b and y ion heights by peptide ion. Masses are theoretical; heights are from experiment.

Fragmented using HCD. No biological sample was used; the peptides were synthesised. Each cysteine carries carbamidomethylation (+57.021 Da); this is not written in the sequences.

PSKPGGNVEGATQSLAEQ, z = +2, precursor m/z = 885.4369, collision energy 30
-----
1. 147.076;999 [y1]
2. 185.092;144 [b2]
3. 276.119;381 [y2]
4. 313.187;669 [b3]
5. 347.156;268 [y3]
6. 460.240;134 [y4]
7. 547.272;144 [y5]
8. 612.304;196 [b13^2+]
9. 638.326;165 [b7]
10. 655.820;309 [b14^2+]
11. 675.331;72 [y6]
12. 712.362;165 [b15^2+]
13. 737.394;268 [b8]
14. 747.881;196 [b16^2+]
15. 776.378;62 [y7]
16. 812.402;288 [b17^2+]
17. 866.437;350 [b9]
18. 923.458;103 [b10]
19. 994.495;288 [b11]
20. 1095.543;216 [b12]
21. 1223.601;319 [b13]
22. 1310.634;268 [b14]
23. 1423.718;288 [b15]
24. 1457.687;113 [y15]
25. 1494.755;360 [b16]
26. 1623.797;134 [b17]
-----

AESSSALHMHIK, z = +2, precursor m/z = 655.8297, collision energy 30
-----
1. 147.113;350 [y1]
2. 201.087;819 [b2]
3. 260.197;320 [y2]
4. 288.119;240 [b3]
5. 397.256;300 [y3]
6. 468.758;170 [y8^2+]
7. 512.274;200 [y9^2+]
8. 526.235;200 [b10^2+]
9. 528.296;380 [y4]
10. 533.220;40 [b6]
11. 555.790;999 [y10^2+]
12. 582.777;50 [b11^2+]
13. 620.311;260 [y11^2+]
14. 665.355;639 [y5]
15. 778.439;460 [y6]
16. 783.363;160 [b8]
17. 849.476;340 [y7]
18. 914.404;110 [b9]
19. 936.508;470 [y8]
20. 1023.540;330 [y9]
21. 1051.463;380 [b10]
22. 1110.572;889 [y10]
23. 1164.547;150 [b11]
-----

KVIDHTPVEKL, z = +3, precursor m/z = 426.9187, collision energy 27
-----
1. 132.102;200 [y1]
2. 228.171;30 [b2]
3. 260.197;180 [y2]
4. 293.184;529 [y5^2+]
5. 297.174;420 [b5^2+]
6. 341.255;20 [b3]
7. 343.708;130 [y6^2+]
8. 347.698;420 [b6^2+]
9. 389.239;160 [y3]
10. 396.224;20 [b7^2+]
11. 412.237;110 [y7^2+]
12. 445.758;50 [b8^2+]
13. 456.282;150 [b4]
14. 469.751;90 [y8^2+]
15. 488.308;80 [y4]
16. 510.280;110 [b9^2+]
17. 526.293;230 [y9^2+]
18. 574.327;180 [b10^2+]
19. 575.827;240 [y10^2+]
20. 585.361;999 [y5]
21. 593.341;350 [b5]
22. 686.408;80 [y6]
23. 694.388;110 [b6]
24. 823.467;10 [y7]
25. 890.509;20 [b8]
26. 938.494;30 [y8]
27. 1019.552;40 [b9]
-----

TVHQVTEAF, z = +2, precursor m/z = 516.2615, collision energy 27
-----
1. 166.086;999 [y1]
2. 201.123;50 [b2]
3. 237.123;410 [y2]
4. 333.682;30 [b6^2+]
5. 338.182;50 [b3]
6. 398.203;60 [b7^2+]
7. 416.203;30 [y7^2+]
8. 433.722;60 [b8^2+]
9. 466.241;140 [b4]
10. 565.309;210 [b5]
11. 666.357;110 [b6]
12. 795.400;400 [b7]
13. 866.437;470 [b8]
-----